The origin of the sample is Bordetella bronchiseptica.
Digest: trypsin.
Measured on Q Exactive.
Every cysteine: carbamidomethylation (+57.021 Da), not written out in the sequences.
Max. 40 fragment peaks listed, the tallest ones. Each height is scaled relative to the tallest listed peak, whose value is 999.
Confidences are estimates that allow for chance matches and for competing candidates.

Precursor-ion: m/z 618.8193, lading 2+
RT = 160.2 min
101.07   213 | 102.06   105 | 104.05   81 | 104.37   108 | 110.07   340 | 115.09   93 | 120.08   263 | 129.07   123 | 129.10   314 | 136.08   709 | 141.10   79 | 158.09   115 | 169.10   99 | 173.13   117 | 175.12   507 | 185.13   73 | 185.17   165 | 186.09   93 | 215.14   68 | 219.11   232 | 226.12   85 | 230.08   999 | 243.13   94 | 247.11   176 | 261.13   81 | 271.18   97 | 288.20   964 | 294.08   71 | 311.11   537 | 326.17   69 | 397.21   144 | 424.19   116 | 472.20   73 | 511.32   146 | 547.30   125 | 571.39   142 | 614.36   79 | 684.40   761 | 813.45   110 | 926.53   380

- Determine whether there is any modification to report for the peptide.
  Yes, specifically oxidation on M2.

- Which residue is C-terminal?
  Arginine, symbol R.

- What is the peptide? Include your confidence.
  YM[Oxidation]LEPALDIR
Est. probability: 0.99

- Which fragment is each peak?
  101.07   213 [n/a] | 102.06   105 [Imm-E] | 104.05   81 [Imm-M] | 104.37   108 [n/a] | 110.07   340 [n/a] | 115.09   93 [n/a] | 120.08   263 [n/a] | 129.07   123 [n/a] | 129.10   314 [n/a] | 136.08   709 [Imm-Y] | 141.10   79 [internal PA-CO] | 158.09   115 [y1-NH3] | 169.10   99 [internal PA] | 173.13   117 [n/a] | 175.12   507 [y1] | 185.13   73 [internal AL] | 185.17   165 [n/a] | 186.09   93 [n/a] | 215.14   68 [internal LE-CO] | 219.11   232 [n/a] | 226.12   85 [n/a] | 230.08   999 [n/a] | 243.13   94 [internal LE] | 247.11   176 [b2-CH4SO] | 261.13   81 [internal M[Oxidation]L] | 271.18   97 [y2-NH3] | 288.20   964 [y2] | 294.08   71 [n/a] | 311.11   537 [b2] | 326.17   69 [n/a] | 397.21   144 [internal PALD] | 424.19   116 [b3] | 472.20   73 [n/a] | 511.32   146 [n/a] | 547.30   125 [n/a] | 571.39   142 [n/a] | 614.36   79 [n/a] | 684.40   761 [y6] | 813.45   110 [y7] | 926.53   380 [y8]

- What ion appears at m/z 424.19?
  Identity of m/z 424.19: b3 - the first 3 residues (YML), charge 1+.

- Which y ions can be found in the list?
  y1, y2, y6, y7 and y8.

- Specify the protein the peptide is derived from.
  Magnesium and cobalt efflux protein CorC (L490_1123, A0ABR4R7Y1), residues 134 to 143.

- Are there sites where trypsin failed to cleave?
  There are none.